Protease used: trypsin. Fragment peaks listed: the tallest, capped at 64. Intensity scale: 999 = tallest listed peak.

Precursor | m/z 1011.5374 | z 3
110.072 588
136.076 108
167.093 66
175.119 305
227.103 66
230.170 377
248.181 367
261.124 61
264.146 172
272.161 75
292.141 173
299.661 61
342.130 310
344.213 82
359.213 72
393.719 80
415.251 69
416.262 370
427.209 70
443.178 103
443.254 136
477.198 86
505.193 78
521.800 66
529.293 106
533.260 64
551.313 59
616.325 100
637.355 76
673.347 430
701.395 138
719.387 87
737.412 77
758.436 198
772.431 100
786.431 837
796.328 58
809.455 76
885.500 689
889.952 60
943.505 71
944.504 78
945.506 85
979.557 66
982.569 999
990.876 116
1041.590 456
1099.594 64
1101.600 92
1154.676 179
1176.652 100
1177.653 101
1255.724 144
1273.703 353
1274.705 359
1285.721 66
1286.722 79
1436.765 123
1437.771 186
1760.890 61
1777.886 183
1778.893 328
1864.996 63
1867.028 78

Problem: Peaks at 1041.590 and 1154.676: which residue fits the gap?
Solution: Taking the difference yields 113.086, in agreement with leucine or isoleucine (L/I), residue mass 113.084.

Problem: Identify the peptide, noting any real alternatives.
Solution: (tmt)-NANSGIVVGITPEDYPGHPLAGIDLQR (near certain)

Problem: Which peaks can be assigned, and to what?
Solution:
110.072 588 imm. H
136.076 108 imm. Y
167.093 66 ?
175.119 305 y1
227.103 66 int PE
230.170 377 whole tag
248.181 367 ?
261.124 61 int YP
264.146 172 ?
272.161 75 int GIT
292.141 173 int PGH
299.661 61 ?
342.130 310 int PED
344.213 82 b1
359.213 72 ?
393.719 80 ?
415.251 69 b2
416.262 370 y3
427.209 70 ?
443.178 103 int TPED
443.254 136 ?
477.198 86 ?
505.193 78 int PEDY
521.800 66 ?
529.293 106 b3
533.260 64 ?
551.313 59 y10-H2O++
616.325 100 b4
637.355 76 y12++
673.347 430 b5
701.395 138 y6
719.387 87 ?
737.412 77 ?
758.436 198 a6
772.431 100 y7
786.431 837 b6
796.328 58 ?
809.455 76 ?
885.500 689 b7
889.952 60 ?
943.505 71 ?
944.504 78 ?
945.506 85 ?
979.557 66 ?
982.569 999 y9
990.876 116 ?
1041.590 456 b9
1099.594 64 ?
1101.600 92 ?
1154.676 179 b10
1176.652 100 y11
1177.653 101 y11 M+1
1255.724 144 b11
1273.703 353 y12
1274.705 359 y12 M+1
1285.721 66 ?
1286.722 79 ?
1436.765 123 y13
1437.771 186 y13 M+1
1760.890 61 ?
1777.886 183 y16
1778.893 328 y16 M+1
1864.996 63 ?
1867.028 78 ?